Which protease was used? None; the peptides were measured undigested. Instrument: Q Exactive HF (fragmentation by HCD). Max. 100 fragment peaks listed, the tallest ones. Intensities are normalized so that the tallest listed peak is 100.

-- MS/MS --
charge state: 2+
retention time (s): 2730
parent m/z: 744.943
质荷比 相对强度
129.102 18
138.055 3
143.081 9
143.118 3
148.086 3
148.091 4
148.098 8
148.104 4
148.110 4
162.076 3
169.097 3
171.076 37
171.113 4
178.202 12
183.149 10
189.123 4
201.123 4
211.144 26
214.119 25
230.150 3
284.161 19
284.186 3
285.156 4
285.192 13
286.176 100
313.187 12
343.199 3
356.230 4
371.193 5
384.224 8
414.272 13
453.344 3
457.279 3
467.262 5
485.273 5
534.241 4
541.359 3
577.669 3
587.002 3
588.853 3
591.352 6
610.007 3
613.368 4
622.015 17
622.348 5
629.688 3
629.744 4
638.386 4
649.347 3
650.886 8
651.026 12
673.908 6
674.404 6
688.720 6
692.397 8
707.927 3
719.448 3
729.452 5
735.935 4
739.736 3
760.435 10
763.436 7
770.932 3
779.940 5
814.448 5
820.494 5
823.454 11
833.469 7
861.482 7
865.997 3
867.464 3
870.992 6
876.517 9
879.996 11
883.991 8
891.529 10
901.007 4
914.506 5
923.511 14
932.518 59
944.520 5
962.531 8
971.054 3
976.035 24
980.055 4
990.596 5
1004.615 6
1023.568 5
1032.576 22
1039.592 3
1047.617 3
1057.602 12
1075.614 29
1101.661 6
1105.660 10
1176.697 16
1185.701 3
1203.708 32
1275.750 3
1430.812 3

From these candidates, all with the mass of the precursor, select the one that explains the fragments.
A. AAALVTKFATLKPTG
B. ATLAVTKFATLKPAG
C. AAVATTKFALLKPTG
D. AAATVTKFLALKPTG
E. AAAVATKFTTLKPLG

Option E, AAAVATKFTTLKPLG.

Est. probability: 0.99
Assignments: 143.08 (b2+); 171.11 (y2-H2O+); 183.15 (internal PL-CO); 189.12 (y2+); 211.14 (internal PL); 214.12 (b3+); 230.15 (internal TK); 285.19 (a4+); 286.18 (y3+); 313.19 (b4+); 343.20 (internal AVAT); 356.23 (a5+); 384.22 (b5+); 414.27 (y4+); 457.28 (a6+); 467.26 (b6-H2O+); 485.27 (b6+); 588.85 (y11++); 613.37 (b7+); 638.39 (y12++); 650.89 (b13++); 673.91 (y13++); 674.40 (y13++ iso1); 729.45 (y7+); 735.94 (parent-H2O++); 760.44 (b8+); 861.48 (b9+); 876.52 (y8+); 944.52 (b10-H2O+); 962.53 (b10+); 1004.62 (y9+); 1047.62 (a11+); 1057.60 (b11-H2O+); 1075.61 (b11+); 1105.66 (y10+); 1176.70 (y11+); 1185.70 (b12-H2O+); 1203.71 (b12+)